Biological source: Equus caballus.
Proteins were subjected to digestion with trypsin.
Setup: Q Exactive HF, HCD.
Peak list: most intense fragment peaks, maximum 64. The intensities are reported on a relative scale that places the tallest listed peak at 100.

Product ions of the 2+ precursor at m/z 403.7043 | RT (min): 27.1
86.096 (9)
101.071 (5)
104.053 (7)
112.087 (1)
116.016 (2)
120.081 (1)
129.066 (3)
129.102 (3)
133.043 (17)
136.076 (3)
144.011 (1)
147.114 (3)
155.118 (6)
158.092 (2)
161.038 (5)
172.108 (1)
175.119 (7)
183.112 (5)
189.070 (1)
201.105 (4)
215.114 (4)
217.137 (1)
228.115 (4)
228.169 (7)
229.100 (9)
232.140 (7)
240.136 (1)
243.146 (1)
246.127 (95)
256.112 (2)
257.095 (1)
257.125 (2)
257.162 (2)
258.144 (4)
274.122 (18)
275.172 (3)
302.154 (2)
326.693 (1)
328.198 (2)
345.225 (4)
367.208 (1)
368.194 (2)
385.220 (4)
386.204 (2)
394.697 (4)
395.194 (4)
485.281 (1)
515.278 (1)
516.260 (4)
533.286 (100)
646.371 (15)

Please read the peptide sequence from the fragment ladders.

Converting the precursor at m/z 403.7043 (2+) to neutral mass gives 805.394 Da.

Beginning at water plus a proton (19.018), read the y ions from the C-terminus:
y1 175.119: +156.101 = R
y2 232.140: +57.021 = G
y3 345.225: +113.085 = L/I
y5 533.286: +188.061 = a gap that could be G + M, or S + T
y6 646.371: +113.085 = L/I
What remains between the final y ion and the whole peptide (MH+)? 160.03 = C(+57.02)

Combined: C(cam)L<188.061>LGR. These steps give only the mass of each gap. L is written for L/I.

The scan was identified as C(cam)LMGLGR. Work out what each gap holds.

188.061: MG, 188.062 by calculation
Peptide mass: 805.394 Da (calculated).

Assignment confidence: 99%
Peak assignments:
86.10 → immonium L/I
104.05 → immonium M
112.09 → immonium R-NH3
133.04 → a1
158.09 → y1-NH3
175.12 → y1
189.07 → internal MG
215.11 → y2-NH3
232.14 → y2
246.13 → a2
256.11 → b2-H2O
274.12 → b2
302.15 → internal LMG
328.20 → y3-NH3
345.23 → y3
385.22 → y4-NH3
394.70 → precursor-H2O^2
395.19 → precursor-NH3^2
516.26 → y5-NH3
533.29 → y5
646.37 → y6